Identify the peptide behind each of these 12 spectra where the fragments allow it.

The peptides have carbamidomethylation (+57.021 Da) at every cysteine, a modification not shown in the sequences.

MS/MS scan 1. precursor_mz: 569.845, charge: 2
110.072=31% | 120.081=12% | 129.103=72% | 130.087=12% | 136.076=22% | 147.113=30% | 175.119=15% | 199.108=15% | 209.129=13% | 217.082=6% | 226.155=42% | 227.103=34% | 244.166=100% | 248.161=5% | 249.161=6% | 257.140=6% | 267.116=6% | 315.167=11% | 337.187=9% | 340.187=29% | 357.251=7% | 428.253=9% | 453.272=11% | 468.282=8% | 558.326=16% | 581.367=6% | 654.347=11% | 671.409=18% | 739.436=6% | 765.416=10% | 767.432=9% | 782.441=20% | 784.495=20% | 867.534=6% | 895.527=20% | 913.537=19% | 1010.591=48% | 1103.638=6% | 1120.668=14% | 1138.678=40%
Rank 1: KPEIISNLPK
Conf.: 60%
Alternatives: KPEIISNIPK, 40%
Mass alone cannot separate the I and L versions.
Fragment assignments (best match): 129.103 -> y1-18, 130.087 -> y1-17, 147.113 -> y1, 199.108 -> internal PE-28, 209.129 -> b2-17, 226.155 -> b2, 227.103 -> internal PE, 244.166 -> y2, 315.167 -> internal ISN, 337.187 -> b3-18, 340.187 -> internal PEI, 357.251 -> y3, 428.253 -> internal IISN, 453.272 -> internal PEII, 468.282 -> b4, 558.326 -> y5, 581.367 -> b5, 654.347 -> internal PEIISN, 671.409 -> y6, 765.416 -> b7-17, 782.441 -> b7, 784.495 -> y7, 867.534 -> a8, 895.527 -> b8, 913.537 -> y8, 1010.591 -> y9, 1138.678 -> precursor

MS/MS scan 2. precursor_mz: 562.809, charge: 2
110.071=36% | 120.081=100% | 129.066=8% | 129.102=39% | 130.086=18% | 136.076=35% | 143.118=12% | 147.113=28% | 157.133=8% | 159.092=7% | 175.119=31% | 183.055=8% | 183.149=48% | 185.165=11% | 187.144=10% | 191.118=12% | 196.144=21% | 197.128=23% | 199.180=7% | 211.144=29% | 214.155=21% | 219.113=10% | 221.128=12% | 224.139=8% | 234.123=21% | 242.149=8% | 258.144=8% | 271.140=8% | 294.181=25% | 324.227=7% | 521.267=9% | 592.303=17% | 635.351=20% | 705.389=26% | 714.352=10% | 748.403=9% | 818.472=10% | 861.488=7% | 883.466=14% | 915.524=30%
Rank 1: QLTFANGVFK
Conf.: 90%
Alternatives: none
Share of listed intensity explained: 39%; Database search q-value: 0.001
Fragment assignments: 120.081 -> imm F, 129.102 -> y1-18, 130.086 -> y1-17, 147.113 -> y1, 214.155 -> a2, 224.139 -> b2-18, 242.149 -> b2, 271.140 -> internal NGV, 294.181 -> y2, 635.351 -> y6, 714.352 -> b7-18, 883.466 -> y8

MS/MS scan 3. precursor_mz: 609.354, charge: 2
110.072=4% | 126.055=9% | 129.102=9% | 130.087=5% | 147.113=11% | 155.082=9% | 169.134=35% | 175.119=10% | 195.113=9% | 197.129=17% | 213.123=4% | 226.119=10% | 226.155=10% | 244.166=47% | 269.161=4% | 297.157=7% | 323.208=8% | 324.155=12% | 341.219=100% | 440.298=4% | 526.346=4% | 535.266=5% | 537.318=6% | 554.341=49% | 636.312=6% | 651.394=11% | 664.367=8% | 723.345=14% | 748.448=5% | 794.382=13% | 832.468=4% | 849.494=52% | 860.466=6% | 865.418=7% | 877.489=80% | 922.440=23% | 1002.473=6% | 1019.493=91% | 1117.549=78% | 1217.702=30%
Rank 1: RVLANPPEPPK
Conf.: 99%
Alternatives: none
Share of listed intensity explained: 57%; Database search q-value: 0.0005
Fragment assignments: 129.102 -> y1-18, 130.087 -> y1-17, 147.113 -> y1, 195.113 -> internal PP, 226.155 -> y2-18, 244.166 -> y2, 269.161 -> b5-17^2, 323.208 -> y3-18, 324.155 -> internal PPE, 341.219 -> y3, 440.298 -> b4, 526.346 -> a5, 537.318 -> b5-17, 554.341 -> b5, 651.394 -> b6, 664.367 -> y6, 748.448 -> b7, 849.494 -> a8, 860.466 -> b8-17, 877.489 -> b8, 1217.702 -> precursor

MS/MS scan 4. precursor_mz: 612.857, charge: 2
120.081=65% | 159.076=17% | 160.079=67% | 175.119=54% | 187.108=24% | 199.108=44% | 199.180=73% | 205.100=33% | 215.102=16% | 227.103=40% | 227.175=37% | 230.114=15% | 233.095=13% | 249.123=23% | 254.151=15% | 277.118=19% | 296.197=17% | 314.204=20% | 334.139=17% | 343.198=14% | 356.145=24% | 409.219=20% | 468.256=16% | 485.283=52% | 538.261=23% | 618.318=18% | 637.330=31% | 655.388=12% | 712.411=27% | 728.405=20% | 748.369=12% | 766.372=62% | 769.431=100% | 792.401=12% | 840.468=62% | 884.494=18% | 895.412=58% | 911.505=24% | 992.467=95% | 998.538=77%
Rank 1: ILSAAGGGLPAAAR
Conf.: 99%
Alternatives: none
Share of listed intensity explained: 45%; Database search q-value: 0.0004
Fragment assignments: 159.076 -> internal SA, 175.119 -> y1, 199.180 -> a2, 227.175 -> b2, 230.114 -> internal SAA, 296.197 -> b3-18, 314.204 -> b3, 343.198 -> internal LSAA, 468.256 -> y5-17, 485.283 -> y5, 655.388 -> y7, 712.411 -> y8, 769.431 -> y9, 840.468 -> y10, 911.505 -> y11, 998.538 -> y12

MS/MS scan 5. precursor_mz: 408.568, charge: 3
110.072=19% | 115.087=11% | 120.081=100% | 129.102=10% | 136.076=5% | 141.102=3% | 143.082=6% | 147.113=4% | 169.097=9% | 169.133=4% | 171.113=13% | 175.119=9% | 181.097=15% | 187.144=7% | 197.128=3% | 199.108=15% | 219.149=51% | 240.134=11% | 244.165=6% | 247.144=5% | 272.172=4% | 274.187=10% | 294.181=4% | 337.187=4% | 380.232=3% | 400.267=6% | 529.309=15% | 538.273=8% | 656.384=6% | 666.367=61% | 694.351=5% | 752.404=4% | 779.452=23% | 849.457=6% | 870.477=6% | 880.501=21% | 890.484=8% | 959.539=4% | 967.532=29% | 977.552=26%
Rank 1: FVPTIHERPK
Conf.: 99%
Alternatives: none
Share of listed intensity explained: 72%; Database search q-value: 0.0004
Fragment assignments: 110.072 -> imm H, 120.081 -> imm F, 129.102 -> y1-18, 147.113 -> y1, 169.133 -> internal VP-28, 171.113 -> internal PT-28, 181.097 -> internal PT-18, 197.128 -> internal VP, 199.108 -> internal PT, 219.149 -> a2, 244.165 -> y2, 247.144 -> b2, 400.267 -> y3, 529.309 -> y4, 666.367 -> y5, 779.452 -> y6, 880.501 -> y7, 959.539 -> y8-18, 977.552 -> y8

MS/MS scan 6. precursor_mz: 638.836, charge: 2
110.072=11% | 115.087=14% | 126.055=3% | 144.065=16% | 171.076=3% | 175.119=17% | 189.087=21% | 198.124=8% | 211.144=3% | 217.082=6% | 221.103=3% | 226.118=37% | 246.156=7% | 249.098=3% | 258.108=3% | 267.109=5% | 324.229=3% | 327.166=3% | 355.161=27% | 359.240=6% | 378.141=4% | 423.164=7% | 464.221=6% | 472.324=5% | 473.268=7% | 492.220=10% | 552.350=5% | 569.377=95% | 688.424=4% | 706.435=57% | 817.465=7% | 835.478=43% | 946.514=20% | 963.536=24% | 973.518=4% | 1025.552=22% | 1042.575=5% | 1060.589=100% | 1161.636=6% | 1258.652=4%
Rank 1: DTPQEHPLLAR
Conf.: 99%
Alternatives: none
Share of listed intensity explained: 86%; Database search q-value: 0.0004
Fragment assignments: 110.072 -> imm H, 175.119 -> y1, 189.087 -> a2, 198.124 -> internal PQ-28, 211.144 -> internal PL, 217.082 -> b2, 226.118 -> internal PQ, 246.156 -> y2, 249.098 -> internal EH-18, 258.108 -> internal QE, 267.109 -> internal EH, 324.229 -> internal PLL, 327.166 -> internal TPQ, 355.161 -> internal PQE, 359.240 -> y3, 472.324 -> y4, 473.268 -> y8-18^2, 492.220 -> internal PQEH, 552.350 -> y5-17, 569.377 -> y5, 706.435 -> y6, 817.465 -> y7-18, 835.478 -> y7, 946.514 -> y8-17, 963.536 -> y8, 1042.575 -> y9-18, 1060.589 -> y9, 1161.636 -> y10

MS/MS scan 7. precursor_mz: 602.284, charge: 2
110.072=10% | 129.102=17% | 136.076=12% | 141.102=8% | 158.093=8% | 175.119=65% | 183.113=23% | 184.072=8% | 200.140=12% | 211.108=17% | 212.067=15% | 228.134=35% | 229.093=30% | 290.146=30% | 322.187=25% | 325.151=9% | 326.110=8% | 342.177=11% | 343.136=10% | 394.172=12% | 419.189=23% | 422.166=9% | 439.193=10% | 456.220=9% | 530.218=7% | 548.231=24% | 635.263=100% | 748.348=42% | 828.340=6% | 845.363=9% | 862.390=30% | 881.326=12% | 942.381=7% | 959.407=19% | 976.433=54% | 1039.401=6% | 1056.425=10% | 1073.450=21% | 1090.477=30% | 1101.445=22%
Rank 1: INNNLSEEDR
Conf.: 99%
Alternatives: none
Share of listed intensity explained: 74%; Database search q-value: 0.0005; From protein: Elongation factor Tu (LOC118266754, A0A2H1X2I4); Location: 439-448
Fragment assignments: 158.093 -> y1-17, 175.119 -> y1, 200.140 -> a2, 211.108 -> b2-17, 228.134 -> b2, 229.093 -> internal NN, 290.146 -> y2, 325.151 -> b3-17, 342.177 -> b3, 343.136 -> internal NNN, 419.189 -> y3, 439.193 -> b4-17, 456.220 -> b4, 530.218 -> y4-18, 548.231 -> y4, 635.263 -> y5, 748.348 -> y6, 845.363 -> y7-17, 862.390 -> y7, 959.407 -> y8-17, 976.433 -> y8, 1073.450 -> y9-17, 1090.477 -> y9

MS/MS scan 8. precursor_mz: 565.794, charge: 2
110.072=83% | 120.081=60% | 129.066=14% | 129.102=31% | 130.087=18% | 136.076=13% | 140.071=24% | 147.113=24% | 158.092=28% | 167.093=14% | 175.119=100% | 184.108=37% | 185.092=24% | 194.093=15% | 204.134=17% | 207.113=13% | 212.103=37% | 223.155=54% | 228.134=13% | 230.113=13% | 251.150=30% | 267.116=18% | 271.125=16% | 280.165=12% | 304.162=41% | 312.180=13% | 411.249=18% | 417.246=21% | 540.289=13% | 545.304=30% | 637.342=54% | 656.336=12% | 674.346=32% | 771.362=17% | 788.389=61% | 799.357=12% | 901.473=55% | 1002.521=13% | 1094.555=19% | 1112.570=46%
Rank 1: QTLNEQIER
Conf.: 99%
Alternatives: none
Share of listed intensity explained: 39%; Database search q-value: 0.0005; From protein: Male-enhanced antigen 1 (LOC118265335, A0A2H1VNA4); Location: 135-143
Fragment assignments: 158.092 -> y1-17, 175.119 -> y1, 212.103 -> b2-18, 230.113 -> b2, 304.162 -> y2, 417.246 -> y3, 545.304 -> y4, 656.336 -> y5-18, 674.346 -> y5, 771.362 -> y6-17, 788.389 -> y6, 901.473 -> y7, 1002.521 -> y8

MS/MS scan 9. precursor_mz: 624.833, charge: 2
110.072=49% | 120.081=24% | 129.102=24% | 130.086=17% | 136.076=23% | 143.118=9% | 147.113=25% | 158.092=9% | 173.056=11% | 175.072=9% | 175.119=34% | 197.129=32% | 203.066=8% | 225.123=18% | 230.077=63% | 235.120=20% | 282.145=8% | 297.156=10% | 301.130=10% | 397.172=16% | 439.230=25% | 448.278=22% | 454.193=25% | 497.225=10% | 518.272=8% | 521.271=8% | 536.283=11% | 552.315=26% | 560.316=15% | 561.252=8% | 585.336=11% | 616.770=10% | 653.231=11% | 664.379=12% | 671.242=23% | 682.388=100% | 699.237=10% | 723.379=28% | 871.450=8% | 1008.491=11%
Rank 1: [Gln->pyro-Glu]-QIGDGLPHSTLK
Conf.: 99%
Alternatives: none
Share of listed intensity explained: 63%; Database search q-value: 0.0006
Fragment assignments: 110.072 -> imm H, 129.102 -> y1-18, 130.086 -> y1-17, 147.113 -> y1, 173.056 -> internal GD, 197.129 -> a2, 225.123 -> b2, 230.077 -> internal GDG, 235.120 -> internal PH, 282.145 -> b3, 397.172 -> b4, 439.230 -> internal HSTL, 448.278 -> y4, 454.193 -> b5, 536.283 -> internal PHSTL, 560.316 -> y11-18^2, 585.336 -> y5, 664.379 -> y6-18, 682.388 -> y6

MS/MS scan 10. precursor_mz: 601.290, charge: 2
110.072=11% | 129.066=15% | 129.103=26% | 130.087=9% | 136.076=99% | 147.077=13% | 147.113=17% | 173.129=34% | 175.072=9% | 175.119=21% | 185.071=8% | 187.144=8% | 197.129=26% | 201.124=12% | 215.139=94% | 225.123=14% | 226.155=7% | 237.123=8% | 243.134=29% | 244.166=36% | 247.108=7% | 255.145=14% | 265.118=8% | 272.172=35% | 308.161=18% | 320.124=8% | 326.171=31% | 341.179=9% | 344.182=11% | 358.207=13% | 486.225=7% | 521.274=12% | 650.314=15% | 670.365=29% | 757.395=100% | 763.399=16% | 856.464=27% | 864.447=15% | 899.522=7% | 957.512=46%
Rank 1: SSYTLEYNPK
Conf.: 99%
Alternatives: none
Share of listed intensity explained: 37%; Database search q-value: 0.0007
Fragment assignments: 129.103 -> y1-18, 130.087 -> y1-17, 136.076 -> imm Y, 147.077 -> a2, 147.113 -> y1, 175.072 -> b2, 226.155 -> y2-18, 244.166 -> y2, 320.124 -> b3-18, 326.171 -> internal TLE-18, 341.179 -> y3-17, 344.182 -> internal TLE, 358.207 -> y3, 521.274 -> y4, 650.314 -> y5, 763.399 -> y6, 864.447 -> y7

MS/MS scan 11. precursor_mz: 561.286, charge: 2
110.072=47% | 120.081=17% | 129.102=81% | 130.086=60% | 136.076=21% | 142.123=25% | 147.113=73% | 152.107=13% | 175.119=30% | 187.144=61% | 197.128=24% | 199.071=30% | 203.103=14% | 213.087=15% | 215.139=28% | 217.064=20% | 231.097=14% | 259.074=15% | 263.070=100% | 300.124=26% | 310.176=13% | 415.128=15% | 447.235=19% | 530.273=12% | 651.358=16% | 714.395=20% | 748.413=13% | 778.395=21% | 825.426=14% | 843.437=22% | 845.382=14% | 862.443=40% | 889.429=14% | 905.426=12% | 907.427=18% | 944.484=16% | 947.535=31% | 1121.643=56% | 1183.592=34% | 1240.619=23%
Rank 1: LTEALM[Oxidation]HYK
Conf.: 99%
Alternatives: none
Share of listed intensity explained: 48%; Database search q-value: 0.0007
Fragment assignments: 110.072 -> imm H, 129.102 -> y1-18, 130.086 -> y1-17, 136.076 -> imm Y, 147.113 -> y1, 187.144 -> a2, 197.128 -> b2-18, 215.139 -> b2, 310.176 -> y2, 447.235 -> y3, 530.273 -> y4-64, 714.395 -> y6-64, 778.395 -> y6, 843.437 -> y7-64, 889.429 -> y7-18, 907.427 -> y7, 944.484 -> y8-64

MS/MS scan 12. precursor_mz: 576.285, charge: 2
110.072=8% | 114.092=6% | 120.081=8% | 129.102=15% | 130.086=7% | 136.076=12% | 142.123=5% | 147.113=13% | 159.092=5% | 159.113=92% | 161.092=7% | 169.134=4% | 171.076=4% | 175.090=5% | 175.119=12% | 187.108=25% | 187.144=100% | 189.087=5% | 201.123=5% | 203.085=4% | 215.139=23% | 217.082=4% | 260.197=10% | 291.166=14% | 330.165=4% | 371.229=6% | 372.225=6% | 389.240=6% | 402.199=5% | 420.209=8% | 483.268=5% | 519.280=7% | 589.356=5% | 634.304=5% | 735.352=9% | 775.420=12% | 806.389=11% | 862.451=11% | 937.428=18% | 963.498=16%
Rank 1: TIMATDVESGK
Conf.: 99%
Alternatives: none
Share of listed intensity explained: 53%; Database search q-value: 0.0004; From protein: WD repeat-containing protein 55 homolog (LOC118273455, A0A2H1WRE1); Location: 147-157
Fragment assignments: 129.102 -> y1-18, 130.086 -> y1-17, 147.113 -> y1, 175.090 -> internal MA-28, 187.108 -> y2-17, 187.144 -> a2, 189.087 -> internal TD-28, 203.085 -> internal MA, 215.139 -> b2, 217.082 -> internal TD, 291.166 -> y3, 402.199 -> y4-18, 420.209 -> y4, 519.280 -> y5, 634.304 -> y6, 735.352 -> y7, 806.389 -> y8, 937.428 -> y9

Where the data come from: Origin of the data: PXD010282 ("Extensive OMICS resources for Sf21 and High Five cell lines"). Species in the dataset: Spodoptera frugiperda and Trichoplusia ni. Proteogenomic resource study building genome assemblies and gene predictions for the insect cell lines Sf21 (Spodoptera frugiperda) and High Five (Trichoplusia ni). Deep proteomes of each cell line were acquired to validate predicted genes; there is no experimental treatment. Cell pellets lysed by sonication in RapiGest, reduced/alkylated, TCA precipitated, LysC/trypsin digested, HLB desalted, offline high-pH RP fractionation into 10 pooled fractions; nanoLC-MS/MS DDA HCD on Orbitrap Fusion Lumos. The peptides come from proteins digested with trypsin. The peak lists were processed by MaxQuant, which moves fragments of known charge to their 1+ m/z.